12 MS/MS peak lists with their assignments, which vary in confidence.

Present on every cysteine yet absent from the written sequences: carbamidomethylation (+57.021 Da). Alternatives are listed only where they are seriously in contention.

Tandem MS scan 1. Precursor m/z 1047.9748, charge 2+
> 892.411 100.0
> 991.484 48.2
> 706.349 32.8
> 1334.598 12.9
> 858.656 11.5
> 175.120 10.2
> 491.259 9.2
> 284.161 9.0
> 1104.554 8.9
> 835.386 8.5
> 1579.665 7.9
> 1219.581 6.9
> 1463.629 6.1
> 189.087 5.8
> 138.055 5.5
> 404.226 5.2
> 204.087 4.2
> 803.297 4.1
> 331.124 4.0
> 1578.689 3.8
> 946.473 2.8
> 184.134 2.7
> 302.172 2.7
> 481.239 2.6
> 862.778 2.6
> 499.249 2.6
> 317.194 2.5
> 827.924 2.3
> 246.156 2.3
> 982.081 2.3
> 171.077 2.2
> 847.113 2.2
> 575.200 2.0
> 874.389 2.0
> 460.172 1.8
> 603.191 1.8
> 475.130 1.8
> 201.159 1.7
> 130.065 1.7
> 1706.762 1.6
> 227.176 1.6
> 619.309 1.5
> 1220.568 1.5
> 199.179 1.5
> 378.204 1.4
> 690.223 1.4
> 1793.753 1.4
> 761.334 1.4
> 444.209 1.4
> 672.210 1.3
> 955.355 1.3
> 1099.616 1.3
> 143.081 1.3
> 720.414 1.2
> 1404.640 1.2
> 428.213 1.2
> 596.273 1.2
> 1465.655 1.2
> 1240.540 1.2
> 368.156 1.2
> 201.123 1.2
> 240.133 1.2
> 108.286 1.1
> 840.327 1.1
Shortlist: no confident match
Precursor neutral mass: 2093.935 Da

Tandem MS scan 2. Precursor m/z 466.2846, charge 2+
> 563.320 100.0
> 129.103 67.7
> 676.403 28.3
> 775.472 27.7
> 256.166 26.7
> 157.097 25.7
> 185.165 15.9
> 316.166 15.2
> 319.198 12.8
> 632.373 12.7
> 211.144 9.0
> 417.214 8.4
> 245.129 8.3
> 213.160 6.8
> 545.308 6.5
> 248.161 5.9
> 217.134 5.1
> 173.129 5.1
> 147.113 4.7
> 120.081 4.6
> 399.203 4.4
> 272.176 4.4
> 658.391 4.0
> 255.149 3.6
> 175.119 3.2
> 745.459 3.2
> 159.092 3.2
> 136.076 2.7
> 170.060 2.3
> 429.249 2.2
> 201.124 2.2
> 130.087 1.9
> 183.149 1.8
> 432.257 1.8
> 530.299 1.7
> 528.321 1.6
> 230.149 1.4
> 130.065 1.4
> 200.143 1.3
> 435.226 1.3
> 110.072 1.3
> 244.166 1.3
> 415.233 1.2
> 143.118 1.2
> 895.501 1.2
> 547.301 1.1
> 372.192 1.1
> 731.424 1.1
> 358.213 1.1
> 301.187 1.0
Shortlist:
1) GVVLPFATK (95%)
Formula: C45H74N10O11; Calculated mass: 930.5539 Da; Mass error: +0.9 ppm; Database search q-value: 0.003; Protein match: SET domain-containing protein (Tb09.211.1620, Q38DZ4); Residues: 449-457; Precursor neutral mass: 930.555 Da; Residues whose order the peaks leave open: G1-V2, P5-F6
Ion assignments:
y1: 147.11
y2: 248.16
y3: 319.20
y5: 563.32
y6: 676.40
y7: 775.47
b2: 157.10
b3: 256.17
y1-NH3: 130.09
y2-H2O: 230.15
y3-H2O: 301.19
y5-H2O: 545.31
y6-H2O: 658.39
a2: 129.10
int LP-CO: 183.15
int VL-CO: 185.17
int LP: 211.14
int VL: 213.16
int PF-CO: 217.13
int PF: 245.13
int PFA: 316.17
int LPF: 358.21
int PFAT: 417.21
int LPFA: 429.25
immonium F: 120.08

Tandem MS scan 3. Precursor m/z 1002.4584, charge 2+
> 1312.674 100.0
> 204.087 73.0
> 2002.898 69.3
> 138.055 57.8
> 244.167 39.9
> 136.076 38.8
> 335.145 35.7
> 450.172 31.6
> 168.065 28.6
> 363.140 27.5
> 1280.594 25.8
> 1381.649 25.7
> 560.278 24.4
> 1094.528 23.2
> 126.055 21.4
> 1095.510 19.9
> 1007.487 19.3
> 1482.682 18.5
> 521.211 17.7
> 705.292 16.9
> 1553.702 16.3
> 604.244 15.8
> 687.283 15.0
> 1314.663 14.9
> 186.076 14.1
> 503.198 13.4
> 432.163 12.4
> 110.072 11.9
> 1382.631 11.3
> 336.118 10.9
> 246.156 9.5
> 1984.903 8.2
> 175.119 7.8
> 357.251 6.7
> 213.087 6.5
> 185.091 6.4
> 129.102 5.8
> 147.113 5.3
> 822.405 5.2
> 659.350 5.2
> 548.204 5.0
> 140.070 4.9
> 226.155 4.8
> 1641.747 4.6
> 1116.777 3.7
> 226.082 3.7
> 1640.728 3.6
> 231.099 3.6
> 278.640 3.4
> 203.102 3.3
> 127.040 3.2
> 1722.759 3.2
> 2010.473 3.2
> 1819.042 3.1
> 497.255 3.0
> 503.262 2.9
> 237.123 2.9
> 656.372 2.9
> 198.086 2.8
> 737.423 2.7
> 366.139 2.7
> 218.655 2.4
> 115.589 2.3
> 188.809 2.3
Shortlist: unassigned
Precursor neutral mass: 2002.902 Da

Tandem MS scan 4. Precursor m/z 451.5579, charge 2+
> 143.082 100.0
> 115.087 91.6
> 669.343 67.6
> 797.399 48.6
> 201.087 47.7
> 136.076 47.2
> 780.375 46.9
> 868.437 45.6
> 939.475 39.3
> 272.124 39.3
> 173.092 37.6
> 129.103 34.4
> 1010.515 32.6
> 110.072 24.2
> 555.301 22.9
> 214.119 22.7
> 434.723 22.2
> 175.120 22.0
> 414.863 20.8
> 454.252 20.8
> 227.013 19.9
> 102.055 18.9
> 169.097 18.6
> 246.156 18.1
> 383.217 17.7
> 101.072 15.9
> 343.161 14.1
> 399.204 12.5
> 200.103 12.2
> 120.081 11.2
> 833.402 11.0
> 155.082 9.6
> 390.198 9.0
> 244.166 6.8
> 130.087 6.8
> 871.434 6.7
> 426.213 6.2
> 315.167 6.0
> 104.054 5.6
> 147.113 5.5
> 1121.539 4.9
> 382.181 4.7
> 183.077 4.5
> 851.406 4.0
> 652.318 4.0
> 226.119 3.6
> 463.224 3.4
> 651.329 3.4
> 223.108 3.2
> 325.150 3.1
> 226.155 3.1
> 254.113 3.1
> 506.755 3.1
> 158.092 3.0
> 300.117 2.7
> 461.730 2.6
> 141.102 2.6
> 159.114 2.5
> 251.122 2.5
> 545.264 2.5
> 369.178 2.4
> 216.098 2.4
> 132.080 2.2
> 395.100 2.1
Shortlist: none found
Precursor neutral mass: 901.101 Da

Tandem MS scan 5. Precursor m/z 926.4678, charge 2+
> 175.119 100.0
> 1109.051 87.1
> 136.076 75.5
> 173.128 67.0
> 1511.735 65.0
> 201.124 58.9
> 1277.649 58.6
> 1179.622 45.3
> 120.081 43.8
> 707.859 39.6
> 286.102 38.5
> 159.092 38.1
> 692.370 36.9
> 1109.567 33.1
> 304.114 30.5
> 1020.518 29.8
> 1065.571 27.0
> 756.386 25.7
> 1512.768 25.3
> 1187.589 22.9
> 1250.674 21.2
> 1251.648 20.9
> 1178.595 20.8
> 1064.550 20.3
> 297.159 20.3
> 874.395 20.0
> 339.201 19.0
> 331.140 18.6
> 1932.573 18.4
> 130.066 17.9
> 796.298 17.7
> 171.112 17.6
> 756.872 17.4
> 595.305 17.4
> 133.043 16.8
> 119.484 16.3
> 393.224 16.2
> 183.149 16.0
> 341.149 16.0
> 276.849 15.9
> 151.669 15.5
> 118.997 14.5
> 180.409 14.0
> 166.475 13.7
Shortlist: none found
Precursor neutral mass: 1850.921 Da

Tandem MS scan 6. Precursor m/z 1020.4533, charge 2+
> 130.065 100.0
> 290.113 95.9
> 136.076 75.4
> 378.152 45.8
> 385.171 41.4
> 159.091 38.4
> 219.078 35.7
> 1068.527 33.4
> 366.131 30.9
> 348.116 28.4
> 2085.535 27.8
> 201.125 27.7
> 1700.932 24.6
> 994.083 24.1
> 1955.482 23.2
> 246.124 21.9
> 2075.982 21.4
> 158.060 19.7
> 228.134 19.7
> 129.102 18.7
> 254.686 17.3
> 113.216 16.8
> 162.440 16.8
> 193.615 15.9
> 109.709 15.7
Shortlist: unassigned
Precursor neutral mass: 2038.892 Da

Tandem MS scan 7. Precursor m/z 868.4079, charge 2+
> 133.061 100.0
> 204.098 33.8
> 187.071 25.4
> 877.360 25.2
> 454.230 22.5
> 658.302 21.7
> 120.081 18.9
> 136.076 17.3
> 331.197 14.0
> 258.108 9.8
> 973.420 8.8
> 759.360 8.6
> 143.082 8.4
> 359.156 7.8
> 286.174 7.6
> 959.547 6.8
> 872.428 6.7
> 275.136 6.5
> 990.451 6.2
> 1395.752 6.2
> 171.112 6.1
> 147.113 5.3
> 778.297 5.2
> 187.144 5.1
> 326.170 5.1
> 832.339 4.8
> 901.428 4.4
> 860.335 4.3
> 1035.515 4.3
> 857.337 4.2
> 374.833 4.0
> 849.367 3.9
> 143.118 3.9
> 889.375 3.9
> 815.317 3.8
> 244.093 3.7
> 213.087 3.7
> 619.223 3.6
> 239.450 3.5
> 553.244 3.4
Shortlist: no confident match
Precursor neutral mass: 1734.801 Da

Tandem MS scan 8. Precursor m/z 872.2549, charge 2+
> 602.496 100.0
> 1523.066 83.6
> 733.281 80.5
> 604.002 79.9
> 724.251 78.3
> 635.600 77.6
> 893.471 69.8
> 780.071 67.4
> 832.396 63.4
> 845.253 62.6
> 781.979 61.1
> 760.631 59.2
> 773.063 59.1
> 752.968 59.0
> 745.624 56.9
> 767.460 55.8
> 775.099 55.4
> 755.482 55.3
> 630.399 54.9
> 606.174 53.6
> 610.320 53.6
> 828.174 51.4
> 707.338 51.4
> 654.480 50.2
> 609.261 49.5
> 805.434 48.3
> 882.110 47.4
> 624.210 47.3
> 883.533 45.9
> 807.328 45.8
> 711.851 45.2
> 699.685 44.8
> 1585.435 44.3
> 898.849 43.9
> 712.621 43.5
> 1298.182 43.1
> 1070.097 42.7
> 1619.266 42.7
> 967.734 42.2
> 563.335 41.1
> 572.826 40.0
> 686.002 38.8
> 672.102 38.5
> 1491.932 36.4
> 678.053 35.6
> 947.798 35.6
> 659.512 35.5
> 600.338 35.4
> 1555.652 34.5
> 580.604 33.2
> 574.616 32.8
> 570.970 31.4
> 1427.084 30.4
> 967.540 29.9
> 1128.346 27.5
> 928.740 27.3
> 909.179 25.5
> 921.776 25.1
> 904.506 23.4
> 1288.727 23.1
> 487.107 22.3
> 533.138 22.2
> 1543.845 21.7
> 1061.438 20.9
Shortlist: unassigned
Precursor neutral mass: 1742.495 Da

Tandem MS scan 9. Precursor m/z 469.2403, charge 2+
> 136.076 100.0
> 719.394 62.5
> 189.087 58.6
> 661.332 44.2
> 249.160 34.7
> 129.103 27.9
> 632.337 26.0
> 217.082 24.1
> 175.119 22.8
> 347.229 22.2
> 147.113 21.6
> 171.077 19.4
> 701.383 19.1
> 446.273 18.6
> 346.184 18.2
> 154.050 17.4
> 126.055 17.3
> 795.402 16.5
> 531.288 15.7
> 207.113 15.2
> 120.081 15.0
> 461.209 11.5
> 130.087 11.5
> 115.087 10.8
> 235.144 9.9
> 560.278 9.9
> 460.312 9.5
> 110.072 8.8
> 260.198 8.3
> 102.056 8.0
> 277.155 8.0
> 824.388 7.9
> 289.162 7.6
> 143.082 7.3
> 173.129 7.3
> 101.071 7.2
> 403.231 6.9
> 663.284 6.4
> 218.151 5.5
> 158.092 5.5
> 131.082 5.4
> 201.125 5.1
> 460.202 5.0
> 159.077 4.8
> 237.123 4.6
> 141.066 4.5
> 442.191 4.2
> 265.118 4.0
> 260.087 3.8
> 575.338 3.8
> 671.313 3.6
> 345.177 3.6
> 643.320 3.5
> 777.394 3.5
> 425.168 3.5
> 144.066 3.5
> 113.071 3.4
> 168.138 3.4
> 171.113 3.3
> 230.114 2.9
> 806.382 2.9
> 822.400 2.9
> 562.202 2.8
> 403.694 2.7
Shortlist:
1) LYTVDGNR (98%)
Formula: C40H64N12O14; Calculated mass: 936.4665 Da; Mass error: -0.5 ppm; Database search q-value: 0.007; Protein match: adenylate kinase (Tb09.211.0350, Q38EC4); Residues: 170-177; Precursor neutral mass: 936.466 Da; Residues whose order the peaks leave open: none
Ion assignments:
y1: 175.12
y2: 289.16
y3: 346.18
y4: 461.21
y5: 560.28
y6: 661.33
y7: 824.39
b2: 277.16
y1-NH3: 158.09
y6-H2O: 643.32
y7-H2O: 806.38
y7-H2O^2+: 403.69
a2: 249.16
immonium Y: 136.08

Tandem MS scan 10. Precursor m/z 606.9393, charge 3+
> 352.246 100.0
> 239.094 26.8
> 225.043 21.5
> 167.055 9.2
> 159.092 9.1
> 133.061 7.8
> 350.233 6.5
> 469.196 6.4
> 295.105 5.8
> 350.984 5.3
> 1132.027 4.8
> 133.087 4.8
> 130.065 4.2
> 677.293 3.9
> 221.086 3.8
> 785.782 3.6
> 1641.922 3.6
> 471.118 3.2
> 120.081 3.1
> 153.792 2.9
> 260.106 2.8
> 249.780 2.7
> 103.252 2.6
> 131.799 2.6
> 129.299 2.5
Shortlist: not identified
Precursor neutral mass: 1817.796 Da

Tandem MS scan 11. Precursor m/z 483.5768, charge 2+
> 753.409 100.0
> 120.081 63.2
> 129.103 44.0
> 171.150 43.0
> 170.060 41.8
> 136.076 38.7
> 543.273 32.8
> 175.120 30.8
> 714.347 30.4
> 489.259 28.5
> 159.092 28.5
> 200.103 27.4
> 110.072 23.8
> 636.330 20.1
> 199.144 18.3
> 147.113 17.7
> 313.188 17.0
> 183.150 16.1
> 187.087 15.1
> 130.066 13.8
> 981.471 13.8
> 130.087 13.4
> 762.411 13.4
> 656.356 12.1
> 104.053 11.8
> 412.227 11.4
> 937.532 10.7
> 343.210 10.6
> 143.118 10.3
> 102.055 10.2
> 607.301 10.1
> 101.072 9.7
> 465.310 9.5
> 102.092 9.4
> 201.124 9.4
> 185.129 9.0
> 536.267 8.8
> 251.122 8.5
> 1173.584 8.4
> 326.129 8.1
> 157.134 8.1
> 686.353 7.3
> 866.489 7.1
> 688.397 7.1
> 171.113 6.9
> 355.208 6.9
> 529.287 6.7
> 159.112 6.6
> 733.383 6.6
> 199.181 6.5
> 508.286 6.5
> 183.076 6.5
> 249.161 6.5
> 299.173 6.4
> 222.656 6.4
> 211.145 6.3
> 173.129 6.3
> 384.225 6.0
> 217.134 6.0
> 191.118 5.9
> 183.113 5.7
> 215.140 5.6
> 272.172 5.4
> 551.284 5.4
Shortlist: no confident match
Precursor neutral mass: 965.139 Da

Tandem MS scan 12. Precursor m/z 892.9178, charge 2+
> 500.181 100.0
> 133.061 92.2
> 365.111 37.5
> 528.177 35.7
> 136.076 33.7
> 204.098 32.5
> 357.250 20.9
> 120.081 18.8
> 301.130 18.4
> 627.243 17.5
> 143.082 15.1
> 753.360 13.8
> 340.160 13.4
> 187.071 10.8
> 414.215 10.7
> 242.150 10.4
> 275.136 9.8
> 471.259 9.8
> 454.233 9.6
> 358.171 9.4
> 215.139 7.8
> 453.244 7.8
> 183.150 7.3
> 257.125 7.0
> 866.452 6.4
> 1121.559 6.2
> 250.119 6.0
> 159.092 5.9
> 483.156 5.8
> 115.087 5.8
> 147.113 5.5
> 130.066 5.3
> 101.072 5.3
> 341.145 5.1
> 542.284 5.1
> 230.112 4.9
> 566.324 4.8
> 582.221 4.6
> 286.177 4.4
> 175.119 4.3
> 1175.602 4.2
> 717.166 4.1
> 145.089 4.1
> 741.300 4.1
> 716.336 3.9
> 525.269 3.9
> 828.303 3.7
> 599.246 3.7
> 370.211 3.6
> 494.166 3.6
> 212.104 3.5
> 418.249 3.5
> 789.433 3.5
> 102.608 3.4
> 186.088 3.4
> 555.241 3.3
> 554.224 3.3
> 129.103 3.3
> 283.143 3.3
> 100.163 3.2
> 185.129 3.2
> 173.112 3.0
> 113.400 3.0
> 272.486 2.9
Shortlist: no peptide assigned
Precursor neutral mass: 1783.821 Da

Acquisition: Species of origin: Trypanosoma brucei. Enzyme used for proteolysis: trypsin. The mass spectrometer used for acquisition was Q Exactive. Fragment peaks have been charge-reduced to 1+ wherever their charge could be determined.